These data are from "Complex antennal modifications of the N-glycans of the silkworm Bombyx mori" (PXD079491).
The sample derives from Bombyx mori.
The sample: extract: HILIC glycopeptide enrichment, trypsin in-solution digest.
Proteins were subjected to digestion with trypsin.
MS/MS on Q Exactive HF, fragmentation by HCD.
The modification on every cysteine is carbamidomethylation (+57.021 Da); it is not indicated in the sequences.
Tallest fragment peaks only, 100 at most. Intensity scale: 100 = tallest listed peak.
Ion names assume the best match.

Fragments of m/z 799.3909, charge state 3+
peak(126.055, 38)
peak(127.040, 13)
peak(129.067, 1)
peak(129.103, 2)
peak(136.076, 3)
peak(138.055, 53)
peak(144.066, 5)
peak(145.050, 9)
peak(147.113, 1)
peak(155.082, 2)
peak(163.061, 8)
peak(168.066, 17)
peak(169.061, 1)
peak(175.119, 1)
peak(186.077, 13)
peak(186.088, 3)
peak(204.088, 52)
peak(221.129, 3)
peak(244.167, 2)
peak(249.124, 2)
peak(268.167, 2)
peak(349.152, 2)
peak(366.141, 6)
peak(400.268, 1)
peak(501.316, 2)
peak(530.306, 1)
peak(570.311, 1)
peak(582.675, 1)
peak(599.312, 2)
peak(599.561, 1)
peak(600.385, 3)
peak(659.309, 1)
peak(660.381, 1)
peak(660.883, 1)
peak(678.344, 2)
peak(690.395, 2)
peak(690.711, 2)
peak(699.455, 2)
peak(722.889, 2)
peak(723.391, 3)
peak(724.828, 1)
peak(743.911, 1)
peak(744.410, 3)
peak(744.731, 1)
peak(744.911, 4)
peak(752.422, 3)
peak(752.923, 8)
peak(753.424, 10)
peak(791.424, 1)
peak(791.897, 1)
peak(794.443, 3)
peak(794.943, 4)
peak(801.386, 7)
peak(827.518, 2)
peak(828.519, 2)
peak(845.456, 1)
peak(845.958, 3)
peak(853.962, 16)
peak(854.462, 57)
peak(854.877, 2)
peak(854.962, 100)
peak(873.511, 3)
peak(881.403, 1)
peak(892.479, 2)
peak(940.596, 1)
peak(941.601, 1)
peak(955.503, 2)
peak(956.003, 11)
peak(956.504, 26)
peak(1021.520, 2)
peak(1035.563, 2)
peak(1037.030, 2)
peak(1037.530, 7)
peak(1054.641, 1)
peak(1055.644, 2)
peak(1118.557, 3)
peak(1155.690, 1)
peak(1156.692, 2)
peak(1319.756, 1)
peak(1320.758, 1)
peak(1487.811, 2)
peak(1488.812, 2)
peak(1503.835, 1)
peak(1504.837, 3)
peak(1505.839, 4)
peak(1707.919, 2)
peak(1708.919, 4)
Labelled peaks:
mz,ion
147.113,y1 +K
244.167,y2 +P
400.268,y3 +R
501.316,y4 +T
600.385,y5 +V
699.455,y6 +V
827.518,y7 +Q
940.596,y8 +L
1054.641,y9 +N
1155.690,y10 +T
186.088,b2 +AN
349.152,b3 +Y
129.103,y1-H2O
169.061,b2-NH3
138.055,HexNAc fragment oxonium
144.066,HexNAc fragment oxonium
168.066,HexNAc-2H2O oxonium
186.077,HexNAc-H2O oxonium
204.088,HexNAc oxonium
366.141,HexHexNAc oxonium
752.422,Y0++
853.962,Y1++
955.503,Y2++
1503.835,Y0
136.076,imm(Y)
828.519,y7 M+1
Possible identities: {"AN[+892.3172]YTNLQVVTRPK": 0.90}
Mods: an N-glycan of composition HexNAc2Hex3 on N2
Elemental formula: C100H166N22O45
Calculated mass: 2395.1377 Da
Mass error: +5.5 ppm
Share of listed intensity explained: 34%